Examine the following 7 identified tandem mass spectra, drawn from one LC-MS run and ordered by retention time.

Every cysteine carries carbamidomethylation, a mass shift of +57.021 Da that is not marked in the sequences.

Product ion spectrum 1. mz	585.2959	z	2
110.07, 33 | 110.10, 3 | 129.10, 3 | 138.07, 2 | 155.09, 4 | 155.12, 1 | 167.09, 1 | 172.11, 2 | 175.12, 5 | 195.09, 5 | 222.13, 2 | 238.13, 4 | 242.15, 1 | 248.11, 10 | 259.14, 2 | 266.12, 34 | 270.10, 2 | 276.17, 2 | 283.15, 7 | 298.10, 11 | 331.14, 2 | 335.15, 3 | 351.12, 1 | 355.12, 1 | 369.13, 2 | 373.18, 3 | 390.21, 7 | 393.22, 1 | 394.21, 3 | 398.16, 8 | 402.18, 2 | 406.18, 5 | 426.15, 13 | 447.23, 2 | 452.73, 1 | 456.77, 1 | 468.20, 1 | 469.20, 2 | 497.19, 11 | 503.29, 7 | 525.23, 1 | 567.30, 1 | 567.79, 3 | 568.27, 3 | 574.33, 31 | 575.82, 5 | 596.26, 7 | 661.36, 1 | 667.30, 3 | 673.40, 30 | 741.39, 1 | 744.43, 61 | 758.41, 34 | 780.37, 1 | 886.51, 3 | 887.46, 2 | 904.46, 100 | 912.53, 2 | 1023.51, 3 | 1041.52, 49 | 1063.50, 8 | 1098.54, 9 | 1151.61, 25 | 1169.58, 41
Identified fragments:
- imm. H, 110.07
- internal-GH-CO, 167.09
- y1, 175.12
- internal-GH, 195.09
- a3, 238.13
- internal-AVA, 242.15
- b3-H2O, 248.11
- y2-NH3, 259.14
- b3, 266.12
- internal-HC-CO, 270.10
- y2, 276.17
- internal-HC, 298.10
- internal-CAV, 331.14
- internal-GHC, 355.12
- internal-HCA, 369.13
- y3-NH3, 373.18
- y3, 390.21
- a4, 398.16
- internal-CAVA, 402.18
- b4, 426.15
- y8++, 452.73
- internal-HCAV, 468.20
- a5, 469.20
- b5, 497.19
- y4, 503.29
- y5, 574.33
- b6, 596.26
- b7, 667.30
- y6, 673.40
- y7, 744.43
- b8, 780.37
- y8, 904.46
- y9-H2O, 1023.51
- y9, 1041.52
- y10, 1098.54
- precursor, 1169.58
Assignment: AGHCAVAINTR - 99%
Modifications: only the fixed ones | Chemical formula: C47H80N18O15S | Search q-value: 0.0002 | Observed mass: 1168.577 Da

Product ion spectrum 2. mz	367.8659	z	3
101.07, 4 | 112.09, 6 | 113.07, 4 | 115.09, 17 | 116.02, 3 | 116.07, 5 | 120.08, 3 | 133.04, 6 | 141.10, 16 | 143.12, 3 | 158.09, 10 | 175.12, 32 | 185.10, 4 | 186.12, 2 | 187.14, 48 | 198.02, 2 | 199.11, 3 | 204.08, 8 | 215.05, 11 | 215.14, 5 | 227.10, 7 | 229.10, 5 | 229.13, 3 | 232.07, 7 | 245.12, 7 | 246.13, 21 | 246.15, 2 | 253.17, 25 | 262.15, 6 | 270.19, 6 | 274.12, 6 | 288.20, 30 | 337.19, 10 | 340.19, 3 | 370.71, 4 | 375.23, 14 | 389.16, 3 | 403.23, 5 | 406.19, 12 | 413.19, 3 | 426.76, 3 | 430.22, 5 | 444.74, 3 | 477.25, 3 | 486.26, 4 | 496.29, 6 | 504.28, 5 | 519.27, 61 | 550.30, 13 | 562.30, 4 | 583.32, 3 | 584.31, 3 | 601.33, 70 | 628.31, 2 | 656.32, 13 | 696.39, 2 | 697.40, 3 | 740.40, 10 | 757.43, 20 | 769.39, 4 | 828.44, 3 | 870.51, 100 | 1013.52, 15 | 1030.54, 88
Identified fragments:
- imm. R-NH3, 112.09
- imm. C(cam), 133.04
- y1-NH3, 158.09
- y1, 175.12
- internal-PE-CO, 199.11
- a2, 204.08
- internal-PE, 227.10
- b2, 232.07
- y2-NH3, 245.12
- internal-CI-CO, 246.13
- y2, 262.15
- internal-IR, 270.19
- internal-CI, 274.12
- internal-PEI, 340.19
- y6-NH3++, 370.71
- y3, 375.23
- y7-H2O++, 426.76
- internal-CIR, 430.22
- y4-H2O, 486.26
- internal-IRPE, 496.29
- y4, 504.28
- y5-H2O, 583.32
- y5-NH3, 584.31
- y5, 601.33
- y6-NH3, 740.40
- y6, 757.43
- y7, 870.51
- y8-NH3, 1013.52
- y8, 1030.54
Assignment: ACIRPEISR - 99%
Modifications: only the fixed ones | Chemical formula: C45H80N16O14S | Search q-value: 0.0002 | Observed mass: 1100.576 Da

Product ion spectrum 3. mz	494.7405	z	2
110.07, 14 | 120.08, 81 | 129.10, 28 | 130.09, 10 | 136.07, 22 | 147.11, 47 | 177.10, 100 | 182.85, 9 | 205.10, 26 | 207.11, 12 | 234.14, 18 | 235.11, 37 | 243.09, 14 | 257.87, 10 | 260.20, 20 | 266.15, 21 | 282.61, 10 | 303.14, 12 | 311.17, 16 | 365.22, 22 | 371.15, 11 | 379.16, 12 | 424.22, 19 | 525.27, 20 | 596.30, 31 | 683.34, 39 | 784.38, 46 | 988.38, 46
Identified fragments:
- imm. F, 120.08
- y1-H2O, 129.10
- y1-NH3, 130.09
- imm. Y, 136.07
- y1, 147.11
- a2, 177.10
- b2, 205.10
- internal-TNY, 379.16
- y3, 424.22
- y4, 525.27
- y5, 596.30
- y6, 683.34
- y7, 784.38
Assignment: GFTSATNYK - 99%
Modifications: none | Chemical formula: C44H65N11O15 | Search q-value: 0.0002 | Observed mass: 987.466 Da

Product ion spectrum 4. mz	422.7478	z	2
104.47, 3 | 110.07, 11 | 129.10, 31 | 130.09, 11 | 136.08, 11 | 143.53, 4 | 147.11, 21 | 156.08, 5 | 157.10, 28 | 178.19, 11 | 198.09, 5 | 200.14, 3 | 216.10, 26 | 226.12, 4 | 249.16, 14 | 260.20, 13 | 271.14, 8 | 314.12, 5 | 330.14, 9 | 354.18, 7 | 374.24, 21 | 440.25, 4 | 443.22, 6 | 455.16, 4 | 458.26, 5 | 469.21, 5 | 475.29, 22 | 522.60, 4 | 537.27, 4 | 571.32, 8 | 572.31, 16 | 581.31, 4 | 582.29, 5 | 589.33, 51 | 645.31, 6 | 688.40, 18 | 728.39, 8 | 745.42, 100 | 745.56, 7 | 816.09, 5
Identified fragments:
- a2, 129.10
- y1-NH3, 130.09
- y1, 147.11
- b2, 157.10
- internal-NT-H2O, 198.09
- internal-NT, 216.10
- y2, 260.20
- internal-GVN, 271.14
- internal-NTN, 330.14
- y3, 374.24
- internal-NTNL, 443.22
- y4-NH3, 458.26
- y4, 475.29
- y5-H2O, 571.32
- y5-NH3, 572.31
- y5, 589.33
- y6, 688.40
- y7-NH3, 728.39
- y7, 745.42
Assignment: VGVNTNLK - 99%
Modifications: none | Chemical formula: C36H65N11O12 | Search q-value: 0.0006 | Observed mass: 843.481 Da

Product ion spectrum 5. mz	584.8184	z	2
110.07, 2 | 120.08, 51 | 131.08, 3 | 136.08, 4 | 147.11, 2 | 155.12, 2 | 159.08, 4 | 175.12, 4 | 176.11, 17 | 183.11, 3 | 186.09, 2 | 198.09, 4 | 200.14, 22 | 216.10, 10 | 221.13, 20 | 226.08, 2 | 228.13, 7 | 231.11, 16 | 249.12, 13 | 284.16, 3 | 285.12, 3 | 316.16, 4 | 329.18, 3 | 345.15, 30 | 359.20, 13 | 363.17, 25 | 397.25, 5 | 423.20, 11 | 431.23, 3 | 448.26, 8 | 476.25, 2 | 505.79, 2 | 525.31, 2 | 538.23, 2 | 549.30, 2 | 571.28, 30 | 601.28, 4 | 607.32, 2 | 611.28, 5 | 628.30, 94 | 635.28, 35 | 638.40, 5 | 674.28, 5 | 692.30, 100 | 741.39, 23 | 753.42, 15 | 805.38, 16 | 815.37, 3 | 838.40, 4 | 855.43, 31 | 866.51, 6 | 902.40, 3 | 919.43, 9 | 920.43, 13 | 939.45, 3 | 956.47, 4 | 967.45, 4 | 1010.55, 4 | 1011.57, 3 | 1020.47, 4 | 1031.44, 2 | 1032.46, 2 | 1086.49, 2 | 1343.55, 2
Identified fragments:
- imm. H, 110.07
- a2, 131.08
- y1, 147.11
- b2, 159.08
- b3-H2O, 198.09
- b3, 216.10
- b4-H2O, 285.12
- y3, 397.25
- y9++, 505.79
- y4, 525.31
- y10++, 549.30
- y5, 638.40
- y6, 753.42
- y7, 866.51
- y9, 1010.55
Assignment: ASGSIDIQHLK - 90%
Modifications: none | Chemical formula: C50H85N15O17 | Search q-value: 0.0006 | Observed mass: 1167.622 Da

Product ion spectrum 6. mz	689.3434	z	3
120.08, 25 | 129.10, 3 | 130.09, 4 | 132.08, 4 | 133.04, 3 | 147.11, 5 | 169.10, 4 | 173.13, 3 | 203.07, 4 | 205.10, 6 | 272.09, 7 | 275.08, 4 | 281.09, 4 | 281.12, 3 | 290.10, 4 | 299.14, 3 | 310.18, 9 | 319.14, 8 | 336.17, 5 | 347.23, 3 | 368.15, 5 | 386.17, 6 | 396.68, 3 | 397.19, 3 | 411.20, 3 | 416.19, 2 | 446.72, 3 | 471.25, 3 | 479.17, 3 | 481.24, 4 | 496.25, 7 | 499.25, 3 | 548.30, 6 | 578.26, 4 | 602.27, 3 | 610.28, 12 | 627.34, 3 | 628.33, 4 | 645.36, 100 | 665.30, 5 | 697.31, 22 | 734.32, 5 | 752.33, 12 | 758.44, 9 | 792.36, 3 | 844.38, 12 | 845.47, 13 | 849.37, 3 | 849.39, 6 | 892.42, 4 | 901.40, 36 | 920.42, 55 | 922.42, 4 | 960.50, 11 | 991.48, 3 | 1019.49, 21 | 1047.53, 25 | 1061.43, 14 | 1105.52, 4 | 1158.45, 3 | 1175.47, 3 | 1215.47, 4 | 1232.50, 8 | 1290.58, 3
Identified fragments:
- y1-H2O, 129.10
- y1-NH3, 130.09
- y1, 147.11
- internal-PA, 169.10
- internal-SD, 203.07
- internal-SDS-H2O, 272.09
- b6-NH3++, 281.12
- internal-SDS, 290.10
- internal-PSN, 299.14
- y3, 347.23
- b8-NH3++, 368.15
- internal-PSNS, 386.17
- b9-H2O++, 416.19
- internal-PSNSL, 499.25
- y5, 548.30
- b6, 578.26
- b13-H2O++, 602.27
- y6-H2O, 627.34
- y6-NH3, 628.33
- y6, 645.36
- b7, 665.30
- b8-H2O, 734.32
- b8, 752.33
- y7, 758.44
- y8, 845.47
- b9, 849.39
- a10, 892.42
- b10, 920.42
- y9, 960.50
- b11, 1019.49
- y10, 1047.53
- b14-H2O, 1290.58
Assignment: AGPSQHSSPAVSDSLPSNSLK - 99%
Modifications: none | Chemical formula: C86H140N26O33 | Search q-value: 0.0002 | Observed mass: 2065.008 Da

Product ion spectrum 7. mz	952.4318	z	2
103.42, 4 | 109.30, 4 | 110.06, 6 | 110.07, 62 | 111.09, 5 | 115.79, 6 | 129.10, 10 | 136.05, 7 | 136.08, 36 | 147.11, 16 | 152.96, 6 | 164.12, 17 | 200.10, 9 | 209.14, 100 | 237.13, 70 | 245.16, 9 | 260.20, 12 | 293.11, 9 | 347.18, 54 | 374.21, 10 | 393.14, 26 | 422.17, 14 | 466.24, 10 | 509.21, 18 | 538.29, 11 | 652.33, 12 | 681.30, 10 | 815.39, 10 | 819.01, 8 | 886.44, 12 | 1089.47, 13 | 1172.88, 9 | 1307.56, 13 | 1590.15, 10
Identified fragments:
- imm. H, 110.07
- y1-H2O, 129.10
- imm. Y, 136.08
- y1, 147.11
- a2, 209.14
- b2, 237.13
- y2, 260.20
- internal-YE, 293.11
- b3-H2O, 347.18
- internal-YND, 393.14
- b4, 466.24
- y4, 538.29
- y5, 652.33
- y6, 815.39
- y7, 886.44
- b9, 1089.47
- y10, 1307.56
Assignment: HVQTMYEEAYNDYLK - 99%
Modifications: none | Chemical formula: C85H122N20O28S | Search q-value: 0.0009 | Observed mass: 1902.849 Da

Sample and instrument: The proteins were cleaved with trypsin. Spectra were acquired on Orbitrap Fusion Lumos.